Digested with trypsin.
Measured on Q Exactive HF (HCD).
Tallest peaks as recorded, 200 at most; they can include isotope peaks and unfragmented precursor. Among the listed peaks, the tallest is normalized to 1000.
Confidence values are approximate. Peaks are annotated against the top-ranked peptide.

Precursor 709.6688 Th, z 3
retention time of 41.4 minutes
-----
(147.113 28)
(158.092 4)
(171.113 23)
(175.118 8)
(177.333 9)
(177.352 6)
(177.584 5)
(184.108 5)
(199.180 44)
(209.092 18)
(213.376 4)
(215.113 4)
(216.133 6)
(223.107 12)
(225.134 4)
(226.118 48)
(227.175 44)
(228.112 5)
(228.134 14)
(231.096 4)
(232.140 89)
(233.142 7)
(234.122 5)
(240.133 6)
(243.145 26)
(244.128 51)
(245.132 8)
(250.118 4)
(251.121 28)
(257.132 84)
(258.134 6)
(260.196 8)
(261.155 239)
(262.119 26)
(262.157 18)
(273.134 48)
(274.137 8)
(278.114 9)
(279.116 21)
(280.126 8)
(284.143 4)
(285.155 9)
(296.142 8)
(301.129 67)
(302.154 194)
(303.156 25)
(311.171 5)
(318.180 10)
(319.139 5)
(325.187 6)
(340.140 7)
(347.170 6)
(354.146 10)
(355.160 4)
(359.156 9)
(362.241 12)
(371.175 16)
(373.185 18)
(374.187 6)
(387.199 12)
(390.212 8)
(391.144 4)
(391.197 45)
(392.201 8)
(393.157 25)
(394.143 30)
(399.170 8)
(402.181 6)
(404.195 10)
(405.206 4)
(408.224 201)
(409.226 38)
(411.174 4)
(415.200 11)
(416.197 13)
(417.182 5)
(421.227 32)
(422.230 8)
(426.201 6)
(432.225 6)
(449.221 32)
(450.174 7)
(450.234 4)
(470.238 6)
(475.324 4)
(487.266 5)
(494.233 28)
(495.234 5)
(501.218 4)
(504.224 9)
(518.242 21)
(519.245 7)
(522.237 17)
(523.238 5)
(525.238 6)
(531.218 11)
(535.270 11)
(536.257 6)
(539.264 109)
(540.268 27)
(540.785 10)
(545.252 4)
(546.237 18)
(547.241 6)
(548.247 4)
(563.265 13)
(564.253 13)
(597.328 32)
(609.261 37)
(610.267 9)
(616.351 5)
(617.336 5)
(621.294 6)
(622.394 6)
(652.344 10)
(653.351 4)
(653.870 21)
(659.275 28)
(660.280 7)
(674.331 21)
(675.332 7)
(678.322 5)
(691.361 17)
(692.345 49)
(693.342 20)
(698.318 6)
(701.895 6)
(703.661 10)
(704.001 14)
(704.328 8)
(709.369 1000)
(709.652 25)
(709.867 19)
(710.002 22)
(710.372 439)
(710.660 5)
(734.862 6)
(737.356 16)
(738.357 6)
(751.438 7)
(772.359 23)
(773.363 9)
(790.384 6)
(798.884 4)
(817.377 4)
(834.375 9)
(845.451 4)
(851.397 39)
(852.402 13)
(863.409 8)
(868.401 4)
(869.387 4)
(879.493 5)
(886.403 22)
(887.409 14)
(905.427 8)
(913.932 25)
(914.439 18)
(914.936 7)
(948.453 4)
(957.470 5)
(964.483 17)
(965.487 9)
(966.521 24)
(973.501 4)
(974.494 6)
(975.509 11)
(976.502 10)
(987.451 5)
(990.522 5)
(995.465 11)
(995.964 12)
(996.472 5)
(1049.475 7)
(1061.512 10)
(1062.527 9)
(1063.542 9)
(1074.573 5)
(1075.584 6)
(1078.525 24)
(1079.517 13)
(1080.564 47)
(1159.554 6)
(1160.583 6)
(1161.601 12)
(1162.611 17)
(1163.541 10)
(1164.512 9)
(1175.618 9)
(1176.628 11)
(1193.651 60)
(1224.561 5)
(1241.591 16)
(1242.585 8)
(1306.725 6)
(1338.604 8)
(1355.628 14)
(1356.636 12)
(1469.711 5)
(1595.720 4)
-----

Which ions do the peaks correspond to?
158.092 (y1-NH3), 175.118 (y1), 215.113 (y2-NH3), 232.140 (y2), 233.142 (y2 13C), 273.134 (a2), 274.137 (a2 13C), 301.129 (b2), 347.170 (y3), 359.156 (TEQ internal), 391.197 (LNY internal), 392.201 (LNY internal 13C), 426.201 (y7^2+), 494.233 (y4), 495.234 (y4 13C), 525.238 (b8^2+), 531.218 (b4), 609.261 (y5), 610.267 (y5 13C), 621.294 (y10^2+), 659.275 (b5), 660.280 (b5 13C), 678.322 (y11^2+), 703.661 (parent-H2O^3+), 704.001 (parent-H2O^3+ 13C), 734.862 (y12^2+), 737.356 (y6), 738.357 (y6 13C), 772.359 (b6), 773.363 (b6 13C), 790.384 (y13-NH3^2+), 798.884 (y13^2+), 817.377 (b13^2+), 834.375 (y7-NH3), 851.397 (y7), 852.402 (y7 13C), 863.409 (y14^2+), 886.403 (b7), 887.409 (b7 13C), 905.427 (y15-NH3^2+), 913.932 (y15^2+), 914.439 (y15^2+ 13C), 914.936 (y15^2+ 13C2), 964.483 (y8), 965.487 (y8 13C), 995.465 (y16^2+), 995.964 (y16^2+ 13C), 996.472 (y16^2+ 13C2), 1049.475 (b8), 1078.525 (y9), 1224.561 (y10-NH3), 1241.591 (y10), 1242.585 (y10 13C), 1338.604 (y11-NH3), 1355.628 (y11), 1356.636 (y11 13C)

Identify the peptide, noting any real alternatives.
#1 HYTEQLNYNLNKDFDGR (prob. 0.99)
Likely also present: ILLNSQEFISKK (2+), giving 147.113 (y1), 227.175 (b2), 362.241 (y3), 475.324 (y4), 622.394 (y5), 751.438 (y6), 879.493 (y7), 966.521 (y8), 1080.564 (y9), 1193.651 (y10), 1306.725 (y11)